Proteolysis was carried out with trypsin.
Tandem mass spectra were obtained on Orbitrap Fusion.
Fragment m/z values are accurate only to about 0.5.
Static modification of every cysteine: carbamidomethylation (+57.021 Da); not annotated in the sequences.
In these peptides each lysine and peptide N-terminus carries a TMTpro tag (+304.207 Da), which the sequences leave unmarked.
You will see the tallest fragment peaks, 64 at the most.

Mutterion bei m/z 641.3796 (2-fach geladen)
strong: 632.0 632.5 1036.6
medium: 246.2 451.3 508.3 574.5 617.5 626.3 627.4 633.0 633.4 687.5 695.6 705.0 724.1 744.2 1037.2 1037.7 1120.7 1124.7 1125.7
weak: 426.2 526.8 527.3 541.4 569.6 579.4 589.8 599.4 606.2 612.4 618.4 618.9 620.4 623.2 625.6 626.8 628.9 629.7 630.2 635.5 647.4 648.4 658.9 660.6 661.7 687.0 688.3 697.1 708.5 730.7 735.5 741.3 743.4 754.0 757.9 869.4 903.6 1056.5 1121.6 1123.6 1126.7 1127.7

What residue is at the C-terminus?
Arginine, i.e. R.

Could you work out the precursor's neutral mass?
The calculation (m/z − 1.00728) × 2 returns 1280.745 Da.

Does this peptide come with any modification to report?
No, nothing to report.

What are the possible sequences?
GIVISFDAR
Certainty: good
Runners-up: none

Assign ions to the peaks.
y2 at 246.2 | y4 at 508.3 | b3 at 574.5 | p-H2O(2+) at 632.0 | b4 at 687.5 | b4 iso1 at 688.3 | y6 at 708.5 | b7 at 1036.6

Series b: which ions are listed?
b3, b4 and b7.

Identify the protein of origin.
Phosphopentomutase (PGM2, H9EV43), residues 100 to 108 (not unique: other genes encoding it, 1).